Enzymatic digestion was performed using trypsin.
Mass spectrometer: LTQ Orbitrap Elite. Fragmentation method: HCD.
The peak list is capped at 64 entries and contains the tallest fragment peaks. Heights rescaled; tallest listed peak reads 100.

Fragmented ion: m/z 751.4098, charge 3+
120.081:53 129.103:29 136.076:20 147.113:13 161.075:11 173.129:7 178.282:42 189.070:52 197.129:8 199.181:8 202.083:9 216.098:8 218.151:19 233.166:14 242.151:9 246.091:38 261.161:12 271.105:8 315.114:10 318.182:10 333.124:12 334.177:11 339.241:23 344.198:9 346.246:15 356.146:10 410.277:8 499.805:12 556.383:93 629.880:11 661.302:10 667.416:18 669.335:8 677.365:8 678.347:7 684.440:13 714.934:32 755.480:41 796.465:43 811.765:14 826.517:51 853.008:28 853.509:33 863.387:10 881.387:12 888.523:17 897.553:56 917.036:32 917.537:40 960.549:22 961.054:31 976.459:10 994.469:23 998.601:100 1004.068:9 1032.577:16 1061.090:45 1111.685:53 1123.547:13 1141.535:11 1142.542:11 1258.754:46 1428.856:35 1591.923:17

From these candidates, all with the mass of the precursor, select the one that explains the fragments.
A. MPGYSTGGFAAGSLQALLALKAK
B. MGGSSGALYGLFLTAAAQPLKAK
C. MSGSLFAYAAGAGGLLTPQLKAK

Answer: B

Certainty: 0.99
Identified fragments: 998.601: y10, 556.383: y5, 897.553: y9, 120.081: imm(F), 1111.685: y11, 189.070: b2, 826.517: y8, 1258.754: y12, 1061.090: y22^2, 796.465: y15^2, 755.480: y7, 917.537: y18^2 isotope, 246.091: b3, 1428.856: y14, 853.509: y16^2 isotope, 917.036: y18^2, 714.934: y14^2, 961.054: y19^2 isotope, 129.103: y1-H2O, 853.008: y16^2, 339.241: int PLK, 994.469: b11, 960.549: y19^2, 136.076: imm(Y), 218.151: y2, 667.416: y6-NH3, 1591.923: y15, 888.523: y17^2, 1032.577: y21^2, 346.246: y3, 233.166: int LF-CO, 684.440: y6, 147.113: y1, 333.124: b4, 261.161: int LF, 499.805: y10^2, 881.387: b10, 629.880: y12^2, 1142.542: b12 isotope, 334.177: int LYG, 1141.535: b12, 161.075: a2, 661.302: b8, 315.114: b4-H2O, 318.182: int GLF, 976.459: b11-H2O, 242.151: int GAL, 1004.068: y20^2, 202.083: int GGS, 216.098: int SGA, 410.277: int PLKA